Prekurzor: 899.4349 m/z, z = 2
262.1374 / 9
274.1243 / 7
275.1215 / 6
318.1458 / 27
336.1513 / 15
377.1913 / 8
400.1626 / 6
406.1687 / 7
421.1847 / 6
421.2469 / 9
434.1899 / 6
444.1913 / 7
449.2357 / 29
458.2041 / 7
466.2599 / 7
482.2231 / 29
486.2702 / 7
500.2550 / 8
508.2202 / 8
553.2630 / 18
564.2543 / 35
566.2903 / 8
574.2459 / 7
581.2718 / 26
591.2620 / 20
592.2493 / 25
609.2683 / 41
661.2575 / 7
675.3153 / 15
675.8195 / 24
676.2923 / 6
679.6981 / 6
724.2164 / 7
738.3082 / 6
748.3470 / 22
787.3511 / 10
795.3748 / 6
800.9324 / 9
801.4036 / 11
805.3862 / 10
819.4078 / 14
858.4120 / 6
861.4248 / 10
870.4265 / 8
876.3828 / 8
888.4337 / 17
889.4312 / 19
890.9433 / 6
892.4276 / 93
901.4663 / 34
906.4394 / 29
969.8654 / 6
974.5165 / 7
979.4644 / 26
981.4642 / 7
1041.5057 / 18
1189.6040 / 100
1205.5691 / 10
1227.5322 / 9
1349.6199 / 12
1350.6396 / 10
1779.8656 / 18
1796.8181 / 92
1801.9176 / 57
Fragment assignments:
* 795.3748 = y6
* 892.4276 = y7 +P
* 979.4644 = y8 +S
* 1189.6040 = y10 +PL
* 1349.6199 = y11 +C(cam)
* 675.3153 = y11++
* 805.3862 = y13++ +FL
* 336.1513 = b3 +TSF
* 449.2357 = b4 +L
* 609.2683 = b5 +C(cam)
* 819.4078 = b7 +PL
* 906.4394 = b8 +S
* 318.1458 = b3-H2O
* 591.2620 = b5-H2O
* 801.4036 = b7-H2O
* 888.4337 = b8-H2O
* 581.2718 = a5
* 458.2041 = int(C(cam)PLS)
* 508.2202 = int(SFLC(cam))
* 566.2903 = int(PLSPGN)
* 675.8195 = y11++ 13C
Interpretation: TSFLC(cam)PLSPGNYQWK (prob. 0.99)
Molecular formula: C83H120N20O23S
Calculated mass: 1796.8556 Da
Error: -0.2 ppm
Explained intensity: 47%
Cleavages seen: 7 of 14
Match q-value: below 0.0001
From protein: Fibronectin, type III domain protein (Fjoh_0621, A5FMB7)
Location: 81-95
Organism: Flavobacterium johnsoniae
Stretches of unproven order: T1-S2, P6-L7, G10-K15
Probably co-isolated: FGNSWYNNFIAGYDK [z=2] - y2 262.1374, b4 406.1687, y4 482.2231, y5 553.2630, b5 592.2493

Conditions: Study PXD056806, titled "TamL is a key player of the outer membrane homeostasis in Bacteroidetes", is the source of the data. In terms of species, the sample is from Flavobacterium johnsoniae. Experimental condition: medium: CYE medium. Enzyme: trypsin. Data were collected on timsTOF Pro.